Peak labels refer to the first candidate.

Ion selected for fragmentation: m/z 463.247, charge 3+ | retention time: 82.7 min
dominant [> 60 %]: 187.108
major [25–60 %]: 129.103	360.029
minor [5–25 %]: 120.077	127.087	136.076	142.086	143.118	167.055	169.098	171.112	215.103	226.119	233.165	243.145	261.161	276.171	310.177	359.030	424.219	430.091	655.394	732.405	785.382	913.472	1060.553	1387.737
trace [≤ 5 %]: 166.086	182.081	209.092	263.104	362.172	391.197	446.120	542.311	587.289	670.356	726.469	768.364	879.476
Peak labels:
- 136.08: Y immonium
- 182.08: y1
- 187.11: a2
- 215.10: b2
- 310.18: y2
- 362.17: int(DFV)
- 391.20: int(FKD)
- 424.22: y3
- 670.36: y5
- 768.36: y6-NH3
- 785.38: y6
- 913.47: y7
- 1060.55: y8
Candidate: DVIFKDFVNKY (confidence 99%)
Mods: none
Molecular formula: C67H98N14O18
Calculated monoisotopic mass: 1386.7184 Da
Bond coverage: 8 of 10
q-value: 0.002
Protein's organism: Homo sapiens
Measured neutral mass: 1386.719 Da

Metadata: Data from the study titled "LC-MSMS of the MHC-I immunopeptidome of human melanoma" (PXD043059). Origin (species): Homo sapiens. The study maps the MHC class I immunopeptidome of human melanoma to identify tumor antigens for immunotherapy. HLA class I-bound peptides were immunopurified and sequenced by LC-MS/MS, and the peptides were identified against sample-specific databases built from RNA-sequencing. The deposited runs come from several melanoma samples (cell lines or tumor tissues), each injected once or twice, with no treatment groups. Experimental condition: extract: MHC class I immunoprecipitated peptides. No enzymatic digestion preceded the measurement of these peptides. These spectra were measured on orbitrap.